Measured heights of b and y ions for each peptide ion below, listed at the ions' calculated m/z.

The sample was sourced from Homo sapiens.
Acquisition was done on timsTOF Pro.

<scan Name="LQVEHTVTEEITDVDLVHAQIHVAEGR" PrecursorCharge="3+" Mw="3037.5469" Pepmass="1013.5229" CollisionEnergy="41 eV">
<mz>232.1404 432.2201 531.2885 559.2967 607.3198 665.3729 668.3475 708.3675 772.4206 781.4315 807.4359 855.4150 911.9571 980.5272 1066.0426 1116.5664 1117.5861 1129.5686 1254.6401 1279.6528</mz>
<h>86 68 88 88 63 78 100 63 47 36 68 98 30 86 60 61 38 47 37 50</h>
<label>"y2" "y4" "y5" "y10²⁺" "b5" "y12²⁺" "y6" "b6" "y14²⁺" "y7" "b7" "b15²⁺" "b16²⁺" "y9" "y19²⁺" "y20²⁺" "y10" "b20²⁺" "b22²⁺" "b11"</label>
</scan>

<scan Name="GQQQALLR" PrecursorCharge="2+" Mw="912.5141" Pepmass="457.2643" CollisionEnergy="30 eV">
<mz>314.1459 401.2871 472.3242 600.3828 728.4413</mz>
<h>45 54 78 100 29</h>
<label>"b3" "y3" "y4" "y5" "y6"</label>
</scan>

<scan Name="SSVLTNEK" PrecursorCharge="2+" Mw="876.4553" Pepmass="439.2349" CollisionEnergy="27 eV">
<mz>390.1983 488.2715 491.2460 604.3301 703.3985 790.4305</mz>
<h>40 23 65 100 79 26</h>
<label>"y3" "b5" "y4" "y5" "y6" "y7"</label>
</scan>

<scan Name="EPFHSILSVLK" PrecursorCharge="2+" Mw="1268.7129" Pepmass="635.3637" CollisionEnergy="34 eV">
<mz>260.1969 359.2653 446.2973 511.2299 559.3813 598.2620 672.4655 711.3461 759.4974 896.5564 911.4622 1010.5306 1043.6248</mz>
<h>68 63 38 57 72 81 45 54 100 7 59 58 51</h>
<label>"y2" "y3" "y4" "b4" "y5" "b5" "y6" "b6" "y7" "y8" "b8" "b9" "y9"</label>
</scan>

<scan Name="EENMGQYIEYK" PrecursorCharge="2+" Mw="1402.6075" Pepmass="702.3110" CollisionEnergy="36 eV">
<mz>439.2187 552.3028 689.2559 715.3661 843.4247 900.4462 1031.4867 1145.5295</mz>
<h>100 48 34 30 71 53 18 67</h>
<label>"y3" "y4" "b6" "y5" "y6" "y7" "y8" "y9"</label>
</scan>

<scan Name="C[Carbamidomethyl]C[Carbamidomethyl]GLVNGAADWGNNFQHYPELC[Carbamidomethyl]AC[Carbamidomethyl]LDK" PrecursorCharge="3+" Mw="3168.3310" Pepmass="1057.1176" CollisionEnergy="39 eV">
<mz>321.0686 378.0900 491.1741 590.2425 704.2855 1018.4081 1032.9257 1076.4724 1133.9858 1169.5044 1340.0894</mz>
<h>66 65 65 62 48 15 33 44 77 39 100</h>
<label>"b2" "b3" "b4" "b5" "b6" "b10" "b18²⁺" "y17²⁺" "y18²⁺" "y19²⁺" "y23²⁺"</label>
</scan>

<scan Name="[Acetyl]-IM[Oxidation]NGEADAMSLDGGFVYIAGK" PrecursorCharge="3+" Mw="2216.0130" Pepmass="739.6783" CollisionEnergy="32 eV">
<mz>204.1343 275.1714 388.2554 551.3188 570.3084 650.3872 797.4556 854.4771 911.4985 1026.5255 1139.6095 1226.6416</mz>
<h>49 100 36 44 60 57 20 62 46 46 25 34</h>
<label>"y2" "y3" "y4" "y5" "y11²⁺" "y6" "y7" "y8" "y9" "y10" "y11" "y12"</label>
</scan>

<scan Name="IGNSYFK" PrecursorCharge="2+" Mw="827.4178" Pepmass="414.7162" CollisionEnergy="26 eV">
<mz>294.1812 372.1878 457.2445 544.2766 658.3195 715.3409</mz>
<h>20 26 29 40 24 100</h>
<label>"y2" "b4" "y3" "y4" "y5" "y6"</label>
</scan>

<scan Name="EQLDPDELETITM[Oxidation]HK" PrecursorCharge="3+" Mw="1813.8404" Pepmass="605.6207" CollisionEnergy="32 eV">
<mz>532.2548 583.2722 665.3214 722.8348 746.3865 827.3417 875.4291 988.5132 1117.5558 1232.5828 1329.6355</mz>
<h>56 100 9 93 53 89 91 65 87 65 44</h>
<label>"y4" "b5" "y11²⁺" "y12²⁺" "y6" "b7" "y7" "y8" "y9" "y10" "y11"</label>
</scan>

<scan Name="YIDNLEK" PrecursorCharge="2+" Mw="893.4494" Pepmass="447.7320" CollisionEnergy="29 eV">
<mz>276.1554 389.2395 503.2824 618.3093 619.3086 731.3934</mz>
<h>93 63 60 77 66 100</h>
<label>"y2" "y3" "y4" "y5" "b5" "y6"</label>
</scan>

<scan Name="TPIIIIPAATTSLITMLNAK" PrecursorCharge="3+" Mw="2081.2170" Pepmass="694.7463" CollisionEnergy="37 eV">
<mz>312.1918 425.2758 445.2769 452.2702 538.3599 576.3174 651.4440 677.3651 790.4492 819.5339 890.5710 903.5332 990.5652 1091.6129</mz>
<h>64 81 86 56 97 77 54 58 71 100 56 28 68 74</h>
<label>"b3" "b4" "y4" "y8²⁺" "b5" "y5" "b6" "y6" "y7" "b8" "b9" "y8" "y9" "y10"</label>
</scan>